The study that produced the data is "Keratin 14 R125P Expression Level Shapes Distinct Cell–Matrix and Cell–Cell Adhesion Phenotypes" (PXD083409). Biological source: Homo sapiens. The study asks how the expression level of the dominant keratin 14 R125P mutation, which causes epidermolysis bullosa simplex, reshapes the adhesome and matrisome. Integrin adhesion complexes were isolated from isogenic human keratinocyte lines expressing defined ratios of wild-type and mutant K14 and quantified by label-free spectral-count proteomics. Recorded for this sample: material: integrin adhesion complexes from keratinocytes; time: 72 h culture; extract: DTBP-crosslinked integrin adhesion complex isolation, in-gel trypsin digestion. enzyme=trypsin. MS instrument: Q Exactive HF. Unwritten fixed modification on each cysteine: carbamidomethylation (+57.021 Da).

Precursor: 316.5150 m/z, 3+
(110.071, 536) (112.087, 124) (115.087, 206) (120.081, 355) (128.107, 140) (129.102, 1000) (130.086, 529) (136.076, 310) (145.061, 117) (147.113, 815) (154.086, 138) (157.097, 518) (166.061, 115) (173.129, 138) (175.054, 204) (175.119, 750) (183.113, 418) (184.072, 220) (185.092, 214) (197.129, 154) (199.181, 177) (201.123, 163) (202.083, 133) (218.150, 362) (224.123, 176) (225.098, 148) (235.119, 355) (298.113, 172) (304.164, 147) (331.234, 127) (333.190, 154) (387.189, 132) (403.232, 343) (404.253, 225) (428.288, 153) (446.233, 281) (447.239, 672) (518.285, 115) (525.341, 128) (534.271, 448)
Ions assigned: 147.11 y1 | 218.15 y2 | 331.23 y3 | 428.29 y4 | 525.34 y5 | 129.10 y1-H2O | 130.09 y1-NH3 | 201.12 y2-NH3 | 110.07 H immonium
Ranking:
1. TPHSPPLAK [99%]
Mods: none; Molecular formula: C43H70N12O12; Matched intensity: 33%; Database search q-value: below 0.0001; Protein's organism: Homo sapiens; Neutral mass: 946.523 Da; Residues the ladder does not order: T1-S4